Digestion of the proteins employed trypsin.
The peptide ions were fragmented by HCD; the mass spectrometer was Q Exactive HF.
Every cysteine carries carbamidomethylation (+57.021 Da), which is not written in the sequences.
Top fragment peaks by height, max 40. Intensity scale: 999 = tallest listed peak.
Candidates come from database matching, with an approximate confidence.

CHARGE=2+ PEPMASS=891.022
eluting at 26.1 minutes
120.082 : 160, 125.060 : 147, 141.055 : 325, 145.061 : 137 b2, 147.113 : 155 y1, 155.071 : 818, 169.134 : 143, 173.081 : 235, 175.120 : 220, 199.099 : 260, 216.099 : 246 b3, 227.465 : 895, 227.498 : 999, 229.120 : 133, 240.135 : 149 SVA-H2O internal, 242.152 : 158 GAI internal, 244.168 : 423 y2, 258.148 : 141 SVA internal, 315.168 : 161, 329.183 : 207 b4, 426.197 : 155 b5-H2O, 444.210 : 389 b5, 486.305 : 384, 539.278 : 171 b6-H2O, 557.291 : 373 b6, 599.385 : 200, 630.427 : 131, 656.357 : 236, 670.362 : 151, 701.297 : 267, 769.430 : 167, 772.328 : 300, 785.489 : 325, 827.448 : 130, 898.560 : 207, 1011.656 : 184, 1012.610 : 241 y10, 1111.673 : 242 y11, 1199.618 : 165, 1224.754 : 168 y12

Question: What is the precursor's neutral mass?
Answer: 1780.029 Da = 2 × (m/z − 1.00728).

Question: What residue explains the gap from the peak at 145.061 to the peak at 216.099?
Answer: Subtraction gives 71.038, which matches the residue mass of alanine (A) (71.037).

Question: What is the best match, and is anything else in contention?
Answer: SGAIDIIVIDSVAALVPK
Match probability: 99%

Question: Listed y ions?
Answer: y1, y2, y10, y11 and y12.